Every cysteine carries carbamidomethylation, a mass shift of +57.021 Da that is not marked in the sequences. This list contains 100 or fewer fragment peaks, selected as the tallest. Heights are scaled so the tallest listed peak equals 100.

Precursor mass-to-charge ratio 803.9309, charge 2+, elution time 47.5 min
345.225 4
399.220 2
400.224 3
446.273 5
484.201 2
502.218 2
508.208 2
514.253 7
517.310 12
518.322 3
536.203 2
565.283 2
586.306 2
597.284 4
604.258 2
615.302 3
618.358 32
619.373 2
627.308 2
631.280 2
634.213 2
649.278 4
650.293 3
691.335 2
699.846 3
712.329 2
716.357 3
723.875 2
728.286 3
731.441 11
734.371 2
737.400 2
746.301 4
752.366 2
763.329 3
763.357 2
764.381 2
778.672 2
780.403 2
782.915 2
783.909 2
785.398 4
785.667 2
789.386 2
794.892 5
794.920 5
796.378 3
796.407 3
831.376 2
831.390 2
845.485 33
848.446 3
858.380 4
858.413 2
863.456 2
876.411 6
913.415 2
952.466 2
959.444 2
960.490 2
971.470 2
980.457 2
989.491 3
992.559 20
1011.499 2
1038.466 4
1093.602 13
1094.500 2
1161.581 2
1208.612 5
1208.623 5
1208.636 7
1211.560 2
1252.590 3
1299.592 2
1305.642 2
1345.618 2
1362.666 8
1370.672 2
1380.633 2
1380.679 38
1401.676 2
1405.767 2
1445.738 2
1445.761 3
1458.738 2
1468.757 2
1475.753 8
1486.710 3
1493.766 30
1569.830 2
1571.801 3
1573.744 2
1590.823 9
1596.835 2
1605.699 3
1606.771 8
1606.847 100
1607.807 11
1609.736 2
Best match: ILGDDTFNLTATAVR
ID confidence: 0.99
Modified residues: none
Formula: C70H115N19O24
Theoretical neutral mass: 1605.8362 Da
Bonds covered: 11 of 14
From protein: Aspartate-semialdehyde dehydrogenase (asd, A0A3M7TC53)
Location: 214-228
Measured neutral mass: 1605.847 Da
Residues the ladder does not order: G3-D4, A13-R15
Peak annotations: 345.23 = y3, 446.27 = y4, 517.31 = y5, 618.36 = y6, 731.44 = y7, 845.49 = y8, 992.56 = y9, 1093.60 = y10, 1208.62 = y11, 1380.68 = y13, 1493.77 = y14, 399.22 = b4, 514.25 = b5, 615.30 = b6, 876.41 = b8, 989.49 = b9, 1161.58 = b11, 1305.64 = y12-H2O, 1362.67 = y13-H2O, 1475.75 = y14-H2O, 597.28 = b6-H2O, 794.92 = precursor-H2O++, 1606.85 = precursor

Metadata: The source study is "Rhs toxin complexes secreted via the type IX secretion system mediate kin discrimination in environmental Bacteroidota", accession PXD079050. The sample was prepared from Chryseobacterium nematophagum. Sample details: material: culture supernatant (secreted proteins); time: overnight culture; extract: TCA precipitation. Proteins were proteolysed with trypsin. MS used: timsTOF HT.